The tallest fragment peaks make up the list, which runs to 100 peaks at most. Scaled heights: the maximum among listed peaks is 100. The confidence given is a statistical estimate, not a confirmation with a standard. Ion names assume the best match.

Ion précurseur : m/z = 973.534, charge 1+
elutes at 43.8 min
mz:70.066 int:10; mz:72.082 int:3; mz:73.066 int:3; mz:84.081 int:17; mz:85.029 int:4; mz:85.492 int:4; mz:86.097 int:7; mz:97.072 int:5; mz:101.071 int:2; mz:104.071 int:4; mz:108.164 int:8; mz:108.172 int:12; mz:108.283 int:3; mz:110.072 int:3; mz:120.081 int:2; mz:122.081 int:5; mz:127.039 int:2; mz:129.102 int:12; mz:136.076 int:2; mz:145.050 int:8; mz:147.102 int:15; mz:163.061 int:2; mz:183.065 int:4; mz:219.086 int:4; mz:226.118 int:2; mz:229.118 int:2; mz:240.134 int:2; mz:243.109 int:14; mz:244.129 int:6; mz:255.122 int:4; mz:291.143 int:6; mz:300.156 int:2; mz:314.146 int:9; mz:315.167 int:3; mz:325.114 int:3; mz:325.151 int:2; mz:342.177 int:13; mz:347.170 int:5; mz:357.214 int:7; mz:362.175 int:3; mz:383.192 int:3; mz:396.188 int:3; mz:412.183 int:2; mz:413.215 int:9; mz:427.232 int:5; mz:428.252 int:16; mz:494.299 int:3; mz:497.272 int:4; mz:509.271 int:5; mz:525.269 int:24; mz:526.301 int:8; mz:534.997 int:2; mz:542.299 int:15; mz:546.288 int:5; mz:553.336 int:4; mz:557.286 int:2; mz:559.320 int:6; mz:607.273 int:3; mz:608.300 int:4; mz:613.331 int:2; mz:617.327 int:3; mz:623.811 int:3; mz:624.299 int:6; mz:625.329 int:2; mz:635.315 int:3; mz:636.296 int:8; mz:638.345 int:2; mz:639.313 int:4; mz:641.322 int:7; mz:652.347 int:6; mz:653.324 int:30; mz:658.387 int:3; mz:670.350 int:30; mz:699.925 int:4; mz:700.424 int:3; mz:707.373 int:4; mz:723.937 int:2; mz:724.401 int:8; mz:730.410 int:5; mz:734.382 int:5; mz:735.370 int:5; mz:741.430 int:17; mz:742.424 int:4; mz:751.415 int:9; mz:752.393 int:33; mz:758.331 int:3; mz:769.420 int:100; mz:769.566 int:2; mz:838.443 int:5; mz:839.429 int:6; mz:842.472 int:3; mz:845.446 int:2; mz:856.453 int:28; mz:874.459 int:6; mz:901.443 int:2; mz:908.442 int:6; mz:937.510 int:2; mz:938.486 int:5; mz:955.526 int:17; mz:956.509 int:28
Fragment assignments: y5 (546.288); y6 +A (617.327); y7 +L (730.410); y8 +D (845.446); b2 +KD (244.129); b3 +L (357.214); b4 +A (428.252); b5 +N (542.299); b6 +Q (670.350); b7 +V (769.420); b8 +S (856.453); b5-17 (525.269); b6-18 (652.347); b6-17 (653.324); b7-18 (751.415); b7-17 (752.393); b8-18 (838.443); b8-17 (839.429); a7 (741.430); precursor-18 (955.526); precursor-17 (956.509); internal-DL (229.118); internal-NQ (243.109); internal-DLA (300.156); internal-ANQ (314.146); internal-QVS (315.167); internal-NQV (342.177); internal-ANQV (413.215); internal-LANQ (427.232); Imm-V (72.082); Imm-K-17 (84.081); Imm-L/I (86.097); Imm-Q (101.071)
Candidates, best first:
#1 KDLANQVSV | confident, 99%
PTMs: none
Calculated mass: 972.5240 Da
Intensity explained: 62%
Backbone bonds with an ion: 8 of 8
From protein: Nuclear receptor coactivator 4 (NCOA4, Q13772)
Residues: 112-120
Species: Homo sapiens
Neutral mass: 972.527 Da

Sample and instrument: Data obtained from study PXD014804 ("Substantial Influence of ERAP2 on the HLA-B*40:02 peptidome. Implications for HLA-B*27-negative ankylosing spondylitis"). Sample: Homo sapiens. Sample details: strain: HMy2.C1R transfected with HLA-B*40:02; material: B lymphoblastoid cells; extract: HLA class I-bound peptides (W6/32 immunoaffinity, acid elution). Digestion protocol: none (no protease). Precursors were fragmented using HCD; instrument: Q Exactive.